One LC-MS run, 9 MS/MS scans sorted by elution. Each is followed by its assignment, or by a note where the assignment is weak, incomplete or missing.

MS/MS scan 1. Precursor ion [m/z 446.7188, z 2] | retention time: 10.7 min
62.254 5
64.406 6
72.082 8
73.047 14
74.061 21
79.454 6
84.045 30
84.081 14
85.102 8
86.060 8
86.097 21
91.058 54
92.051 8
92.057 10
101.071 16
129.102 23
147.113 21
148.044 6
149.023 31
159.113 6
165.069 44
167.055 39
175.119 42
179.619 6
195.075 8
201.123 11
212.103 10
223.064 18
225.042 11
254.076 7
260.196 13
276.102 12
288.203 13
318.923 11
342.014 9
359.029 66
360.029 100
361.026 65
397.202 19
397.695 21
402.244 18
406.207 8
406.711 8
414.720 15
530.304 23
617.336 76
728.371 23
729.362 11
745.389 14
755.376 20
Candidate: M[Oxidation]QSQNIR
Reliability: 0.98
Lower-ranked matches: none
Calculated mass: 891.4233 Da
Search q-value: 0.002
Residues whose order the peaks leave open: none
Annotation: 84.045 (immonium Q-NH3); 86.097 (immonium L/I); 101.071 (immonium Q); 175.119 (y1); 212.103 (b2-CH4SO); 276.102 (b2); 288.203 (y2); 402.244 (y3); 414.720 (prec-CH4SO++); 530.304 (y4); 617.336 (y5); 728.371 (y6-NH3); 745.389 (y6)

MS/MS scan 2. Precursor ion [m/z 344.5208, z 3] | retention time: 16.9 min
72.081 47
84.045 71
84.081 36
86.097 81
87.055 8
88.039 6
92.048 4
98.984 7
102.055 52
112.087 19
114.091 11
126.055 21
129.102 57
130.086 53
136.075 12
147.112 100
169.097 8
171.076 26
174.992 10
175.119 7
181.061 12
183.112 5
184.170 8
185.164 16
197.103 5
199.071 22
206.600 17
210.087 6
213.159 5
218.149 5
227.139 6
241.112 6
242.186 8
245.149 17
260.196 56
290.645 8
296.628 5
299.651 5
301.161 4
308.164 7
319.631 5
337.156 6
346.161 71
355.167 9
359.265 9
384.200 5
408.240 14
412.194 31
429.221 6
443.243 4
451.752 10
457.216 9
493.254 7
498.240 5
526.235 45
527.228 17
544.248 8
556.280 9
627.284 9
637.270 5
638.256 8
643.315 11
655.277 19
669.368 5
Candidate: ESGRNEVIK
Reliability: 0.98
Lower-ranked matches: none
Calculated mass: 1030.5407 Da
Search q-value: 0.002
Residues whose order the peaks leave open: G3-N5
Annotation: 72.081 (immonium V); 84.045 (immonium E-H2O); 84.081 (immonium K-NH3); 86.097 (immonium L/I); 87.055 (immonium N); 102.055 (a1); 112.087 (immonium R-NH3); 129.102 (y1-H2O); 130.086 (y1-NH3); 147.112 (y1); 185.164 (internal-VI-CO); 199.071 (b2-H2O); 206.600 (b4-H2O++); 213.159 (internal-VI); 242.186 (y2-H2O); 260.196 (y2); 301.161 (internal-SGR); 359.265 (y3); 408.240 (y7++); 412.194 (b4-H2O); 443.243 (y8-NH3++); 451.752 (y8++); 457.216 (internal-GRNE); 526.235 (b5-H2O); 544.248 (b5); 655.277 (b6-H2O)

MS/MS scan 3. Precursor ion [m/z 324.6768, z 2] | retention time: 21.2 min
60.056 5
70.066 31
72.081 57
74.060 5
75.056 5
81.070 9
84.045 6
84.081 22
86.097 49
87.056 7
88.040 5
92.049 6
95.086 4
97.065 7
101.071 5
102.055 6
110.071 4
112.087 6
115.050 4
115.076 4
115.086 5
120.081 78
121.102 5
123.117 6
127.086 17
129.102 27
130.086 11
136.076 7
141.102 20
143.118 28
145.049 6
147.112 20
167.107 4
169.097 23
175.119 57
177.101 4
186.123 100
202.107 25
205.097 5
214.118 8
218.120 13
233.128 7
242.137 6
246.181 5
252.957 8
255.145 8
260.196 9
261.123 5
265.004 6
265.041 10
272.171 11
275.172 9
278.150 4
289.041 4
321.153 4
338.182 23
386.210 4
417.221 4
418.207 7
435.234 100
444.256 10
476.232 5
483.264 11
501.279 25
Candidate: unknown

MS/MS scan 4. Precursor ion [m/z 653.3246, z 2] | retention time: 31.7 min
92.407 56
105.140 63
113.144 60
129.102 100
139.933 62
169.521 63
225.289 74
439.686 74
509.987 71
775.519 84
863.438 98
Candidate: KNAEKQDSTER
Reliability: 0.30
Lower-ranked matches: none
Annotation: 863.438 (y7)

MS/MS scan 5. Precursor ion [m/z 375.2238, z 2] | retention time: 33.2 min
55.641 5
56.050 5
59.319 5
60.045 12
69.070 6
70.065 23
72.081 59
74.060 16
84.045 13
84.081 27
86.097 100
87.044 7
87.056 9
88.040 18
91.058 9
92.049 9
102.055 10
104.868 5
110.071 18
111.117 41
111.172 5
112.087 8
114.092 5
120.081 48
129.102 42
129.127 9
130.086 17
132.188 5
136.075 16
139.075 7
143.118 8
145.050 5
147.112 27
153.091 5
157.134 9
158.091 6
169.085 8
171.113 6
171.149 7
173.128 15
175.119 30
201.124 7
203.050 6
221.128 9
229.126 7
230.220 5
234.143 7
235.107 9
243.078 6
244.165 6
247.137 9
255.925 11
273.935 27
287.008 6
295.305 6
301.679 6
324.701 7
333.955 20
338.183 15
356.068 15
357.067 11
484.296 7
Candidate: not identified

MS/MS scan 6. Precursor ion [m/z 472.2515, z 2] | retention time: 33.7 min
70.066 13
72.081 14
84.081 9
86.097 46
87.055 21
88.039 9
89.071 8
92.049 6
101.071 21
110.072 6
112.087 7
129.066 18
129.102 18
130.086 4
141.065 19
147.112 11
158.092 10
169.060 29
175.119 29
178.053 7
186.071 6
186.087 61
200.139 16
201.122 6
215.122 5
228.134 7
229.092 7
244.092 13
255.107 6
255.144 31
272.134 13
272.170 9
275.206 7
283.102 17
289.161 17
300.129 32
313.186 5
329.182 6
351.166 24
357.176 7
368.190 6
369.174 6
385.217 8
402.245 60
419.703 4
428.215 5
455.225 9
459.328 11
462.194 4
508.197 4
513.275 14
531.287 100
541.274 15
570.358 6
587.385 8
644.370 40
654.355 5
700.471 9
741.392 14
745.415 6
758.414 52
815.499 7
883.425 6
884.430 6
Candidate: ANNIELNR
Reliability: 0.95
Lower-ranked matches: none
Calculated mass: 942.4883 Da
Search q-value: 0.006
Residues whose order the peaks leave open: A1-N2
Annotation: 86.097 (immonium L/I); 87.055 (immonium N); 112.087 (immonium R-NH3); 158.092 (a2); 169.060 (b2-NH3); 175.119 (y1); 186.087 (b2); 200.139 (internal-NI-CO); 228.134 (internal-NI); 229.092 (internal-NN); 272.134 (a3); 283.102 (b3-NH3); 289.161 (y2); 300.129 (b3); 357.176 (internal-NIE); 385.217 (y3-NH3); 402.245 (y3); 428.215 (y7-NH3++); 513.275 (y4-H2O); 531.287 (y4); 644.370 (y5); 741.392 (y6-NH3); 758.414 (y6)

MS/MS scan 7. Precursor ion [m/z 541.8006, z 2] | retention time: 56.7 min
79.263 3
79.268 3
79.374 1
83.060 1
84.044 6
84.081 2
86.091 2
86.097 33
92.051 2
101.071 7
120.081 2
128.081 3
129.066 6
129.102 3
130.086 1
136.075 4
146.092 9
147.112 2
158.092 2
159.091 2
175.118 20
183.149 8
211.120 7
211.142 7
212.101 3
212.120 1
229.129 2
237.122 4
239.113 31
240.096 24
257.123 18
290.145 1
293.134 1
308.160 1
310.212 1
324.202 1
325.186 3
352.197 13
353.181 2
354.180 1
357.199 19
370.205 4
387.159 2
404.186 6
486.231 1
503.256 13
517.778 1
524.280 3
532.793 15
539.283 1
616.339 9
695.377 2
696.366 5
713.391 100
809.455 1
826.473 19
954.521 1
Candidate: QQIPLVNDR
Reliability: 0.99
Lower-ranked matches: none
Calculated mass: 1081.5880 Da
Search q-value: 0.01
Residues whose order the peaks leave open: none
Annotation: 84.044 (immonium Q-NH3); 86.097 (immonium L/I); 101.071 (a1); 158.092 (y1-NH3); 175.118 (y1); 183.149 (internal-IP-CO); 211.142 (internal-IP); 229.129 (a2); 239.113 (b2-H2O); 240.096 (b2-NH3); 257.123 (b2); 290.145 (y2); 310.212 (internal-PLV); 352.197 (b3-H2O); 353.181 (b3-NH3); 357.199 (y6++); 370.205 (b3); 387.159 (y3-NH3); 404.186 (y3); 486.231 (y4-NH3); 503.256 (y4); 532.793 (prec-H2O++); 539.283 (internal-PLVND); 616.339 (y5); 695.377 (y6-H2O); 696.366 (y6-NH3); 713.391 (y6); 809.455 (y7-NH3); 826.473 (y7)

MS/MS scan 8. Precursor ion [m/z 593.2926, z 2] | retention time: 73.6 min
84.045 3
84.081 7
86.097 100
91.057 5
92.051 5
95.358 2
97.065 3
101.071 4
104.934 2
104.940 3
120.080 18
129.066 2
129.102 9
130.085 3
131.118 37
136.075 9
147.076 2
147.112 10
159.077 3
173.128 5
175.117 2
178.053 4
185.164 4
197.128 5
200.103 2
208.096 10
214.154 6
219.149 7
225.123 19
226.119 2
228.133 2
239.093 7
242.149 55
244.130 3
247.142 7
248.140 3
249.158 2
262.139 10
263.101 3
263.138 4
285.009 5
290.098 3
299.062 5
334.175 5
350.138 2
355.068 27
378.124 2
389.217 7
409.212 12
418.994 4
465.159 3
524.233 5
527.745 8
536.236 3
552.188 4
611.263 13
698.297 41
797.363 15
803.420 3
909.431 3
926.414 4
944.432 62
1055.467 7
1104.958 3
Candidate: no reliable match

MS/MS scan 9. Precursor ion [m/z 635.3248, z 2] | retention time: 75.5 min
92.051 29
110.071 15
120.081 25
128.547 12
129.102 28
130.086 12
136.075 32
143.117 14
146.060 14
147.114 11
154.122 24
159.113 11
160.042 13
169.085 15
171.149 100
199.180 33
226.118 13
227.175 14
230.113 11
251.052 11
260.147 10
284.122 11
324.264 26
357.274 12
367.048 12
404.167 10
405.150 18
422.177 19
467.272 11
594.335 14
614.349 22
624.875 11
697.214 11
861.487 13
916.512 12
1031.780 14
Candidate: unidentified

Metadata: Metaproteomics of free-living bacterioplankton (0.2–3 µm) during a North Sea spring phytoplankton bloom, sampled at 7 am and 9 pm on three consecutive days to resolve semi-diurnal changes, plus single morning samples six days before and four days after to capture longer-term changes. Each filter was analysed in replicate by gel fractionation LC-MS/MS. Sample conditions: organism: bacterioplankton community (unclassified bacteria); material: seawater, 0.2-3 µm filter fraction (free-living bacteria); setting: coastal North Sea, 1 m depth, spring phytoplankton bloom; time: sampling day 7; time of day: 9 pm (late); fraction: gel slice 20. The proteins were cleaved with trypsin. Acquisition: HCD on Q Exactive.